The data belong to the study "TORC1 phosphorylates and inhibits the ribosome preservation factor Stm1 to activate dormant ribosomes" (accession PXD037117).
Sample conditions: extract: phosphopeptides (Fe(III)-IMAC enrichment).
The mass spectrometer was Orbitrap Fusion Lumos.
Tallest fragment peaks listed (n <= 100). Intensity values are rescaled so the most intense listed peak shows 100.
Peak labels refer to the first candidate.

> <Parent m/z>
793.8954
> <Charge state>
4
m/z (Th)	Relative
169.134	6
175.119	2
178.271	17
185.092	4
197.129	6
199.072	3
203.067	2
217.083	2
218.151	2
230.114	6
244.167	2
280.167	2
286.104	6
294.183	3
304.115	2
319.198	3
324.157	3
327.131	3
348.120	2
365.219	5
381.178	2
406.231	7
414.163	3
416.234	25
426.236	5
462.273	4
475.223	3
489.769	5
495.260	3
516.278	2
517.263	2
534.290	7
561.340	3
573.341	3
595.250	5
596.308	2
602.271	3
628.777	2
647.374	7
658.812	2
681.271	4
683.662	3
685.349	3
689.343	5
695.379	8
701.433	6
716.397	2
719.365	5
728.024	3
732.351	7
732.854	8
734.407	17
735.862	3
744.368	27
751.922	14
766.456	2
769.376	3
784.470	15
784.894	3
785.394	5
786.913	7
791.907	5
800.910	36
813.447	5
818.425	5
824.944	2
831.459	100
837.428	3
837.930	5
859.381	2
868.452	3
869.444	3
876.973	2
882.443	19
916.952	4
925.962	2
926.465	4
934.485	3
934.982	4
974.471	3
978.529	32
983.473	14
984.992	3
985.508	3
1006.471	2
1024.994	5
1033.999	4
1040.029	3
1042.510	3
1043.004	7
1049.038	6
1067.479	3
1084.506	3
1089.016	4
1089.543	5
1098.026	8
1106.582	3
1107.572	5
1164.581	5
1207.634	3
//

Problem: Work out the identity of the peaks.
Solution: 218.151 is y2; 319.198 is y3; 406.231 is y4; 534.290 is y5; 647.374 is y6; 734.407 is y7; 831.459 is y8; 416.234 is y8^2; 978.529 is y9; 489.769 is y9^2; 1106.582 is y10; 1207.634 is y11; 573.341 is b5; 701.433 is b6; 882.443 is b7; 1164.581 is b10; 744.368 is b13^2; 800.910 is b14^2; 925.962 is b16^2; 983.473 is b17^2; 1033.999 is b18^2; 1098.026 is b19^2; 732.351 is b19^3; 516.278 is y5-H2O; 517.263 is y5-NH3; 716.397 is y7-H2O; 813.447 is y8-H2O; 197.129 is b2-H2O; 784.470 is b7-H3PO4; 1089.543 is b9-H2O; 695.379 is b13-H3PO4^2; 735.862 is b13-NH3^2; 751.922 is b14-H3PO4^2; 791.907 is b14-H2O^2; 876.973 is b16-H3PO4^2; 916.952 is b16-H2O^2; 934.485 is b17-H3PO4^2; 974.471 is b17-H2O^2; 1024.994 is b18-H2O^2; 1049.038 is b19-H3PO4^2; 1089.016 is b19-H2O^2; 185.092 is int. PS; 199.072 is int. DT-H2O; 203.067 is int. SD; 217.083 is int. DT; 230.114 is int. TQ; 286.104 is int. SDT-H2O; 304.115 is int. SDT; 324.157 is int. PPE; 381.178 is int. GPPE; 426.236 is int. PSLQ; 926.465 is b16^2 isotope; 934.982 is b17-H3PO4^2 isotope

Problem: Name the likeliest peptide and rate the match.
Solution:
1. LTTTRKT[Phospho]PQGPPEIYSDTQFPSLQSTAK (high)
2. LT[Phospho]TTRKTPQGPPEIYSDTQFPSLQSTAK (very low)
The fragments leave the site open.

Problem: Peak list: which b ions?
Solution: b5, b6, b7, b10, b13, b14, b16, b17, b18 and b19.

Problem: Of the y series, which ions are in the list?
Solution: y2, y3, y4, y5, y6, y7, y8, y9, y10 and y11.

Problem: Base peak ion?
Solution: mz=831.459; ion=y8; description=the last 8 residues (PSLQSTAK), charge 1+